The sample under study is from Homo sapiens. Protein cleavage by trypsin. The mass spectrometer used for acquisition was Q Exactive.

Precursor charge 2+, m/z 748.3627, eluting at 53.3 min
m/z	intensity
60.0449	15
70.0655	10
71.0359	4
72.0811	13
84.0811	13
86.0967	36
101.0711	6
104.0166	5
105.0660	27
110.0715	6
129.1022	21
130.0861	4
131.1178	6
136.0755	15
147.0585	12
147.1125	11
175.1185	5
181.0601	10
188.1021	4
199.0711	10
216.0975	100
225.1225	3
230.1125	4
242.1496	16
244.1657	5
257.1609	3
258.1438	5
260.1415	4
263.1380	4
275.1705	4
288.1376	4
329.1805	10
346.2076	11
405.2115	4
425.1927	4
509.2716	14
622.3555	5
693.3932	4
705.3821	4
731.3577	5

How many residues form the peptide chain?
13 residues.

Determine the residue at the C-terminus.
Lysine, i.e. K.

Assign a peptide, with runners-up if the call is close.
SQIC[Propionamide]DNAALYAQK
Probability: 0.99

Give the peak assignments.
y(1)+ 147.1125, y(2)+ 275.1705, y(3)+ 346.2076, y(4)+ 509.2716, y(5)+ 622.3555, y(6)+ 693.3932, b(2)+ 216.0975, b(3)+ 329.1805, y(1)-H2O+ 129.1022, y(1)-NH3+ 130.0861, y(2)-H2O+ 257.1609, y(2)-NH3+ 258.1438, b(2)-NH3+ 199.0711, a(1)+ 60.0449, a(2)+ 188.1021, int(QI) 242.1496, int(IC[Propionamide]-CO) 260.1415, int(IC[Propionamide]) 288.1376, K-NH3 immonium 84.0811, L/I immonium 86.0967, Q immonium 101.0711, Y immonium 136.0755

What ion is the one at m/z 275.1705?
mz=275.1705; ion=y(2)+; description=the last 2 residues (QK), charge 1+

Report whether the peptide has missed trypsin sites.
None present.

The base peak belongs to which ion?
m/z 216.0975 is b(2)+: the first 2 residues (SQ), charge 1+.

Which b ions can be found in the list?
b2 and b3.